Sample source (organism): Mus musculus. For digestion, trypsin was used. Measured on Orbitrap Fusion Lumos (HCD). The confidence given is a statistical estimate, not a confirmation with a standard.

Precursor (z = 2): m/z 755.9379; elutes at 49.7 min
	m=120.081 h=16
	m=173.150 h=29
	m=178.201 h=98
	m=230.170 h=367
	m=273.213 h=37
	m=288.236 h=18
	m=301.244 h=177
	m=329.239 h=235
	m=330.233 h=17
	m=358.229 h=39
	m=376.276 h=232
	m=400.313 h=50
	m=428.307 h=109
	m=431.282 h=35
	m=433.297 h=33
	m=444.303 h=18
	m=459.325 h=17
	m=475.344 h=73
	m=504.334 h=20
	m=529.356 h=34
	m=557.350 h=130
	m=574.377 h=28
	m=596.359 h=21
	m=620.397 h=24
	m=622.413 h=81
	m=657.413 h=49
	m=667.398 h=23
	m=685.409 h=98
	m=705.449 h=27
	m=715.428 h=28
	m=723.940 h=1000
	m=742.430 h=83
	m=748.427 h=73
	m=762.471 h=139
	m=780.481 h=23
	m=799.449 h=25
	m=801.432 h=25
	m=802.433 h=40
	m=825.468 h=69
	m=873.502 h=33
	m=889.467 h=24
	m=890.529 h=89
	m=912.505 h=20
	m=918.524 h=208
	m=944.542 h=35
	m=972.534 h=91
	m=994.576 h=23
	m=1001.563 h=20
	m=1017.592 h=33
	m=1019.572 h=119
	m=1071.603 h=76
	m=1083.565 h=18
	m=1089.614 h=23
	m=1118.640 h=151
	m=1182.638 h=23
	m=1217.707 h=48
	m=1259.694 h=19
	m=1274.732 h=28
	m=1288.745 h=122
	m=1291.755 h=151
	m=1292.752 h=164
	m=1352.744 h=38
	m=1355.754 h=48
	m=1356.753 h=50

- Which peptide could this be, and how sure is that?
  - [+229.1629]-VVEQGM[+15.9949]FVK[+229.1629] (very high)

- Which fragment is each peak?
  723.940 is parent-64^2; 230.170 is intact tag; 329.239 is b_1; 376.276 is y_1; 301.244 is a_1; 1118.640 is y_8-64; 762.471 is y_5-64; 557.350 is b_3; 1019.572 is y_7-64; 428.307 is b_2; 685.409 is b_4; 972.534 is b_7-64; 890.529 is y_6-64; 742.430 is b_5; 622.413 is y_3; 1071.603 is b_8-64; 475.344 is y_2; 825.468 is b_6-64; 400.313 is a_2; 657.413 is a_4; 529.356 is a_3; 705.449 is y_4-64; 889.467 is b_6; 1182.638 is y_8; 667.398 is b_4-18; 1083.565 is y_7; 120.081 is F immonium

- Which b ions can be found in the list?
  b1, b2, b3, b4, b5 and b6.